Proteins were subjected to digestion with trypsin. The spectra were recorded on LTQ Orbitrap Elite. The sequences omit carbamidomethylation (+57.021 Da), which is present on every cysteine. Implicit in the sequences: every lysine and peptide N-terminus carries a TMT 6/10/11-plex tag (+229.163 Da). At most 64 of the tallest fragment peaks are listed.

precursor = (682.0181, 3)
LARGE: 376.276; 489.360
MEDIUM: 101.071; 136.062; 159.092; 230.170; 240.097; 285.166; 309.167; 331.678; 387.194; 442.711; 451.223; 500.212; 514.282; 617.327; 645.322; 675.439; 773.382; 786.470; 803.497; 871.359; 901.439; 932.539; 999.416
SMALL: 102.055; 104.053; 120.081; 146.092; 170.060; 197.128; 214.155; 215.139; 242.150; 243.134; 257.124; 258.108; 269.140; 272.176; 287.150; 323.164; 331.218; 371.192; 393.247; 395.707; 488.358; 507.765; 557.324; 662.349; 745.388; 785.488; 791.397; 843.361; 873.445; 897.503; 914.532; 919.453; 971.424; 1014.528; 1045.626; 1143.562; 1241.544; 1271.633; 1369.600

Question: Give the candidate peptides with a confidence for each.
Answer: TNS(ph)MQQLEQWIK, firm

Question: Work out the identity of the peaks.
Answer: 101.07 (Imm-Q), 102.06 (Imm-E), 104.05 (Imm-M), 159.09 (Imm-W), 214.16 (int(QL-CO)), 215.14 (int(LE-CO)), 230.17 (whole tag), 240.10 (int(EQ-H2O)), 242.15 (int(QL)), 243.13 (int(LE)), 257.12 (int(QQ)), 258.11 (int(EQ)), 331.22 (b1), 371.19 (int(QLE)), 376.28 (y1), 489.36 (y2), 514.28 (b3-H3PO4), 645.32 (b4-H3PO4), 675.44 (y3), 773.38 (b5-H3PO4), 785.49 (y4-H2O), 786.47 (y4-NH3), 803.50 (y4), 843.36 (a5), 871.36 (b5), 901.44 (b6-H3PO4), 914.53 (y5-H2O), 932.54 (y5), 971.42 (a6), 999.42 (b6), 1014.53 (b7-H3PO4), 1045.63 (y6), 1143.56 (b8-H3PO4), 1241.54 (b8), 1271.63 (b9-H3PO4), 1369.60 (b9)